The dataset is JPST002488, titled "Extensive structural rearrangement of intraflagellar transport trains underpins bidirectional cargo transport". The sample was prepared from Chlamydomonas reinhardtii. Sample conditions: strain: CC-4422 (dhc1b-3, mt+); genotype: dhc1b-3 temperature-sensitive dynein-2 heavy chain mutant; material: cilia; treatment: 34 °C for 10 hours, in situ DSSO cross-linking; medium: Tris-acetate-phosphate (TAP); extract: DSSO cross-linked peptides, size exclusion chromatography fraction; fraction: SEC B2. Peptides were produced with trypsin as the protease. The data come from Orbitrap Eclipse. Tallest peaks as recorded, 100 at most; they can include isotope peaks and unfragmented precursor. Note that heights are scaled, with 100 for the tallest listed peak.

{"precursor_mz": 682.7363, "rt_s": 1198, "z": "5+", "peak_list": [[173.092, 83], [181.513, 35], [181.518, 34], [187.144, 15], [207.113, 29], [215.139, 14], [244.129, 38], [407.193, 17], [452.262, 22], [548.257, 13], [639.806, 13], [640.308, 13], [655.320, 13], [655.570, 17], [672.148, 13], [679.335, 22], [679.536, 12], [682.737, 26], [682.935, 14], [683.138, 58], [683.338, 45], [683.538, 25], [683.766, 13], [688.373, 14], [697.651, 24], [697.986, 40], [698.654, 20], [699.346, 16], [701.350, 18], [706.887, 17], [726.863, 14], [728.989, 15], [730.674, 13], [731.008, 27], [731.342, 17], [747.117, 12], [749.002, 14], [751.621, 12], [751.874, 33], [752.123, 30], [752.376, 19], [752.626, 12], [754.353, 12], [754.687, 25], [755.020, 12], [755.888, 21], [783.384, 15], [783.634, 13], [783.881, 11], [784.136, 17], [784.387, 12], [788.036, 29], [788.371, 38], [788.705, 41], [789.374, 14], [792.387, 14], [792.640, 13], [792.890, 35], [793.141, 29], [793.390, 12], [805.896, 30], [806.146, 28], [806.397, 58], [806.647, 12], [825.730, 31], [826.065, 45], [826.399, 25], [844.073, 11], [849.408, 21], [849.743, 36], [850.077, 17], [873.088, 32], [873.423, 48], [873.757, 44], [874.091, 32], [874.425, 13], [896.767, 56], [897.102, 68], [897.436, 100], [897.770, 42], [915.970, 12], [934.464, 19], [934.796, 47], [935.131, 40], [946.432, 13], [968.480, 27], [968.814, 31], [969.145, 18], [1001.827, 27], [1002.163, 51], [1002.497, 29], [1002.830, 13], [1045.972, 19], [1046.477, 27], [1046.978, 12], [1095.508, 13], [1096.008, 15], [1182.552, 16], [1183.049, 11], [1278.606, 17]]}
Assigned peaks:
452.262	y4
1278.606	y13
639.806	y13++
1045.972	y20++
697.651	y20+++
1095.508	y21++ +V
730.674	y21+++
754.353	y22+++ +A
788.036	y23+++ +T
825.730	y24+++ +L
849.408	y25+++ +A
873.088	y26+++ +A
896.767	y27+++ +A
934.464	y28+++ +L
1001.827	y30+++ +TT
173.092	b2 +TA
244.129	b3 +A
407.193	b4 +Y
679.335	precursor-NH3^5
682.737	precursor^5
640.308	y13++ 13C
679.536	precursor-NH3^5 13C
682.935	precursor^5 13C
697.986	y20+++ 13C
731.008	y21+++ 13C
731.342	y21+++ 13C2
754.687	y22+++ 13C
755.020	y22+++ 13C2
788.371	y23+++ 13C
788.705	y23+++ 13C2
826.065	y24+++ 13C
826.399	y24+++ 13C2
849.743	y25+++ 13C
850.077	y25+++ 13C2
873.423	y26+++ 13C
873.757	y26+++ 13C2
874.091	y26+++ 13C3
897.102	y27+++ 13C
897.436	y27+++ 13C2
897.770	y27+++ 13C3
934.796	y28+++ 13C
935.131	y28+++ 13C2
1002.163	y30+++ 13C
1002.497	y30+++ 13C2
1002.830	y30+++ 13C3
1046.477	y20++ 13C
1046.978	y20++ 13C2
1096.008	y21++ 13C
Best candidate: TAAYTTLAAALTAVAESNHHHPEAAAADSNPHAK, high
Theoretical neutral mass: 3408.6447 Da; Precursor error: +0.1 ppm; Explained intensity: 58%; Protein's organism: Chlamydomonas reinhardtii; Order not fixed by the main ion series: T1-A2, A15-H21, P22-N30, P31-K34